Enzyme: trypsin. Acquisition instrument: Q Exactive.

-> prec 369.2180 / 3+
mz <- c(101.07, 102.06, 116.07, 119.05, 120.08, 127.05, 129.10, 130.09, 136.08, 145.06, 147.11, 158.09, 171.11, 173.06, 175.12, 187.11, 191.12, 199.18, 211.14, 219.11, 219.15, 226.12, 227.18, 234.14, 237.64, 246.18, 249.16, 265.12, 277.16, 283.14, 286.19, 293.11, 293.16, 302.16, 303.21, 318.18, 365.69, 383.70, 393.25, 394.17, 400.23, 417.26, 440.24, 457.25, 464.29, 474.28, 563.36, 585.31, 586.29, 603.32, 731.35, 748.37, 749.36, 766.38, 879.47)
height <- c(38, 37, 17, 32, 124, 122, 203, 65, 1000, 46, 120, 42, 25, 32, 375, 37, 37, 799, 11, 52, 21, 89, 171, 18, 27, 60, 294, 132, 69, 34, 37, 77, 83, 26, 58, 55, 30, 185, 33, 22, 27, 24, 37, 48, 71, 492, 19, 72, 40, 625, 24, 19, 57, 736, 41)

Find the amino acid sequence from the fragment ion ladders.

The neutral mass calculated from the precursor m/z 369.2180 and charge 3+ is 1104.632 Da.

Here is the y series, read from the C-terminus and starting from water plus a proton (19.018):
y1 175.12: +156.10 = R
y2 303.21: +128.09 = K
y3 417.26: +114.05 = N
y4 474.28: +57.02 = G
y5 603.32: +129.04 = E
y6 766.38: +163.06 = Y
y7 879.47: +113.09 = L/I
Difference between MH+ and the last y ion: 226.17 = maybe L/I + L/I

Sequence with mass gaps: (226.17 Da)LYEGNKR. Each L may be isoleucine.

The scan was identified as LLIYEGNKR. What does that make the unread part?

226.17 = LL (calculated 226.168)
Whole peptide: calculated 1104.629 Da, measured 1104.632.

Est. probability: 99%
Fragment annotation:
175.12,y1
303.21,y2
417.26,y3
474.28,y4
237.64,y4++
603.32,y5
302.16,y5++
766.38,y6
383.70,y6++
879.47,y7
440.24,y7++
227.18,b2
158.09,y1-NH3
286.19,y2-NH3
400.23,y3-NH3
457.25,y4-NH3
585.31,y5-H2O
586.29,y5-NH3
293.16,y5-H2O++
748.37,y6-H2O
749.36,y6-NH3
199.18,a2
249.16,internal-IY-CO
265.12,internal-YE-CO
277.16,internal-IY
293.11,internal-YE
102.06,imm(E)
136.08,imm(Y)